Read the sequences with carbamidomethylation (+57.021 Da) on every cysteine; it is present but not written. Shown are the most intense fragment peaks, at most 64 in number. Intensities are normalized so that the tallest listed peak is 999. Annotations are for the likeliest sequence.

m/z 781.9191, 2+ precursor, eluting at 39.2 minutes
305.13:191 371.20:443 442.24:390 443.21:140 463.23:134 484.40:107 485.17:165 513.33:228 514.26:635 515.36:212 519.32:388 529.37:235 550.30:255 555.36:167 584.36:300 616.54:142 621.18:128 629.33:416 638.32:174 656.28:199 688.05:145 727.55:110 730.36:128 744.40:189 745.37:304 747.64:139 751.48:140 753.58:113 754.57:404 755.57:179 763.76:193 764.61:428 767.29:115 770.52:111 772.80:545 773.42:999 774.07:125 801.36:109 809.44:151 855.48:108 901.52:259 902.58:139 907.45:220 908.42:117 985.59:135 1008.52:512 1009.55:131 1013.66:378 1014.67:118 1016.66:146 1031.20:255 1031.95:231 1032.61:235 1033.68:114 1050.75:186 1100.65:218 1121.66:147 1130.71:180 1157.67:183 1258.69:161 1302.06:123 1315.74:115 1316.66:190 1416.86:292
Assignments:
305.13: y3
463.23: y5
513.33: b4
550.30: y6
584.36: b5
754.57: b7
755.57: b7 M+1
772.80: precursor-H2O++
809.44: y9
855.48: b8
985.59: a10
1013.66: b10
1014.67: b10 M+1
1032.61: y12-H2O
1033.68: y12-H2O M+1
1100.65: b11
1157.67: b12
1258.69: b13
1315.74: b14
1416.86: b15
Assignment: RGWLAGLTSASGTGTK (near certain)
Molecular formula: C67H111N21O22
Error: +1.5 ppm
Share of listed intensity explained: 30%
Neutral mass: 1561.824 Da
Residues whose order the peaks leave open: R1-L4, G6-L7, S9-A10

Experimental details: Derived from Cutibacterium granulosum DSM 20700. Digestion of the proteins employed trypsin. Data were collected with CID fragmentation on Orbitrap Fusion Lumos. Fragment tolerance: 0.5 m/z.